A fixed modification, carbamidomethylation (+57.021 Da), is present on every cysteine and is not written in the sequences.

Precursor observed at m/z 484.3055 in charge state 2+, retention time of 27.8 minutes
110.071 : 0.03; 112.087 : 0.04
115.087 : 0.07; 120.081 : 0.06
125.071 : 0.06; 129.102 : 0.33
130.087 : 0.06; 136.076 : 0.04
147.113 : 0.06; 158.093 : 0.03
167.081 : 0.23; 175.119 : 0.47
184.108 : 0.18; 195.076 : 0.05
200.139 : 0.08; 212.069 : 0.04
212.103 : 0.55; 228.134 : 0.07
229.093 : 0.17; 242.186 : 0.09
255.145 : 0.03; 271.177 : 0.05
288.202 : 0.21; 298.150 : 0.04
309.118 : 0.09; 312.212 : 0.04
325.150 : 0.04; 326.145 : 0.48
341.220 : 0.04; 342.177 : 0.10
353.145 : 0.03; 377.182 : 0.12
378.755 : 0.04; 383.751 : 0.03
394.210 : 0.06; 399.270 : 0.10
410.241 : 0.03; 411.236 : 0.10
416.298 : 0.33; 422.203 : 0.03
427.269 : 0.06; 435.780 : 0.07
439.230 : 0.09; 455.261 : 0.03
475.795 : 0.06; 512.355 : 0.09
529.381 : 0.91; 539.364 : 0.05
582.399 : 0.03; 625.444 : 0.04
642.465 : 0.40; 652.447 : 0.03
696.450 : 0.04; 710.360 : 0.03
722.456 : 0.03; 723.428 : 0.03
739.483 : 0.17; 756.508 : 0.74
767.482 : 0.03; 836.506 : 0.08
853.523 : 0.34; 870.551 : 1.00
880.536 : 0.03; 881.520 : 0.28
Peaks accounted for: y1 +R (175.119), y2 +L (288.202), y3 +K (416.298), y4 +L (529.381), y5 +I (642.465), y6 +N (756.508), y6 2+ (378.755), y7 +N (870.551), y7 2+ (435.780), b2 +PN (212.103), b3 +N (326.145), b4 +I (439.230), y1-NH3 (158.093), y2-NH3 (271.177), y3-NH3 (399.270), y4-NH3 (512.355), y5-NH3 (625.444), y6-NH3 (739.483), y7-NH3 (853.523), y7-NH3 2+ (427.269), b2-NH3 (195.076), b3-NH3 (309.118), b4-NH3 (422.203), a2 (184.108), a3 (298.150), a4 (411.236), prec-NH3 2+ (475.795), int NI-CO (200.139), int NI (228.134), int NN (229.093), int LK (242.186), int NIL (341.220), int NNI (342.177), int NNIL (455.261), immonium R-NH3 (112.087)
Assignment: PNNILKLR
Confidence in the match: 99%
Elemental formula: C43H78N14O11; Precursor error: -1.0 ppm; Precursor neutral mass: 966.596 Da

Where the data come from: Ions fragmented via HCD. Material: synthetic peptides.